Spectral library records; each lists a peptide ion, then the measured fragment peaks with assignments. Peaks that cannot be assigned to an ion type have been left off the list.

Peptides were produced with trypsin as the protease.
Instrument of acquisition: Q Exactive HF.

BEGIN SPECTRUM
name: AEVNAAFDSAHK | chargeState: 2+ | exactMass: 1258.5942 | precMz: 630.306
|mass/charge|Relative intensity|Annotation|
|---|---|---|
|129.102|98|y1-H2O|
|147.113|30|y1|
|173.092|72|a2|
|201.087|100|b2|
|266.161|30|y2-H2O|
|284.172|49|y2|
|285.155|18|int(VNA)|
|325.149|17|int(EVN-H2O)|
|343.160|14|int(EVN)|
|355.208|13|y3|
|442.239|21|y4|
|557.268|20|y5|
|704.333|35|y6|
|775.367|40|y7|
|846.407|21|y8|
|960.452|23|y9|
END SPECTRUM
ID confidence: 99%

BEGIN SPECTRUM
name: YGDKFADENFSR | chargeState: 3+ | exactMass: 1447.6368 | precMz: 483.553
|mass/charge|Relative intensity|Annotation|
|---|---|---|
|120.081|24|immonium F|
|136.076|100|immonium Y|
|158.092|9|y1-NH3|
|175.119|25|y1|
|245.125|5|y2-NH3|
|262.151|9|y2|
|409.219|10|y3|
|448.216|4|int(GDKF)|
|506.237|5|y4-NH3|
|523.262|10|y4|
|634.293|7|y5-H2O|
|635.280|6|y5-NH3|
|652.302|9|y5|
|767.331|4|y6|
|838.369|11|y7|
|985.428|8|y8|
END SPECTRUM
ID confidence: 99%